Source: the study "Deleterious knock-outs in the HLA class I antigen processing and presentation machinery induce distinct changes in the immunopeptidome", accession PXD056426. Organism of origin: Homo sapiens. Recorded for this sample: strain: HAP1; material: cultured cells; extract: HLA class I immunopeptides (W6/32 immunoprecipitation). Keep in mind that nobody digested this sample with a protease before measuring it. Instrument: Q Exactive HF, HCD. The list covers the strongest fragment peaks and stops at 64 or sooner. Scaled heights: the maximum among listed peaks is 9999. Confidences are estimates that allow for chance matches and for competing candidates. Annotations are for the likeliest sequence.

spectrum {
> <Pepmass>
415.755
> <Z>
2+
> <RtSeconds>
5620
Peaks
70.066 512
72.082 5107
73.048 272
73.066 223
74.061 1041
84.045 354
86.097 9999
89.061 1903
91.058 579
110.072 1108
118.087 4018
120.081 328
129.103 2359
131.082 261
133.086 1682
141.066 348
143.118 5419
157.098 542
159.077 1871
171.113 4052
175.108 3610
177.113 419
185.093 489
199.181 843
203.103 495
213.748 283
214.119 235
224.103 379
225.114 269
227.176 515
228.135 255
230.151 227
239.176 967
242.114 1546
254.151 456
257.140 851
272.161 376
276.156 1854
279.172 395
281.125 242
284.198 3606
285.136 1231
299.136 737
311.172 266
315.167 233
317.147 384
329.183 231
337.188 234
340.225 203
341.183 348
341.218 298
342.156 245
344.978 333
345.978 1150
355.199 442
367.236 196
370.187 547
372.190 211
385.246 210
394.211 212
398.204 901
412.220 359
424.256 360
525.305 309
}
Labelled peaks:
72.082 → Imm-V
74.061 → Imm-T
86.097 → Imm-L/I
118.087 → y1
131.082 → int. TG-CO
141.066 → int. TG-H2O
143.118 → a2
157.098 → y2-H2O
159.077 → int. TG
171.113 → b2
175.108 → y2
185.093 → int. TT-H2O
203.103 → int. TT
254.151 → int. VAT-H2O
272.161 → int. VAT
276.156 → y3
284.198 → b3
341.218 → int. GIVA
385.246 → int. IVAT
Candidate: LGIVATTGV, probability 40%; GTILGLTVG, probability 20%; GLLIGTTGV, probability 15%; other, probability 25%
Observed mass: 829.495 Da